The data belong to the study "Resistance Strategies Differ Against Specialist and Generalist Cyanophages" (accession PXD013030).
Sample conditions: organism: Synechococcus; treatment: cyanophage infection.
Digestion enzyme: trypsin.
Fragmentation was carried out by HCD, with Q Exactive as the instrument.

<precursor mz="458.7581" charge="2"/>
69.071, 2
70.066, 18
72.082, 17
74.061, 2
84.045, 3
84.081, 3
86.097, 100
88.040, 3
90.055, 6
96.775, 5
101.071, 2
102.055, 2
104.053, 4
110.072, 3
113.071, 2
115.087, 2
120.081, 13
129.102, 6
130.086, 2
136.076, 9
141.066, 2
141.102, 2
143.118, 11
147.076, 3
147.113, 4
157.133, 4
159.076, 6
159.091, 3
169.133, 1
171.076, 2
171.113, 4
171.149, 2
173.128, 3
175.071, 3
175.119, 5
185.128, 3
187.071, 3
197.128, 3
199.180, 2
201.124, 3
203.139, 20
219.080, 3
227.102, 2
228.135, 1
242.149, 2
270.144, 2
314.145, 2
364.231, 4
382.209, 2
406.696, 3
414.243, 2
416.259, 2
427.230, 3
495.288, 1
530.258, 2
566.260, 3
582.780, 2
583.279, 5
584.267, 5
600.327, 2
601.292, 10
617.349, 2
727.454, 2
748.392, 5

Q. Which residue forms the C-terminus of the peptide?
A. Alanine, A.

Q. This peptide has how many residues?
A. Its length is 10 residues.

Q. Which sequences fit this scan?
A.
  SSLGANAILA | 99%

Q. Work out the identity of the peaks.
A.
86.097 → imm L/I
203.139 → y2+
143.118 → int. LG-CO
601.292 → b7+
90.055 → y1+
583.279 → b7-H2O+
584.267 → b7-NH3+
171.113 → int. LG
201.124 → int. SL
173.128 → int. SL-CO
147.076 → a2+
185.128 → y2-H2O+
175.071 → b2+
314.145 → int. GANA
530.258 → b6+
270.144 → b3-H2O+
242.149 → int. LGA

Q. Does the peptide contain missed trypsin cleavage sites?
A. No.

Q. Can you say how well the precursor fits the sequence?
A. The expected m/z is 458.7585, making the error -1.0 ppm.

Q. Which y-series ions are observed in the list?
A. y1 and y2.

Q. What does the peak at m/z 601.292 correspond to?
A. m/z 601.292 corresponds to b7+, i.e. the first 7 residues (SSLGANA), charge 1+.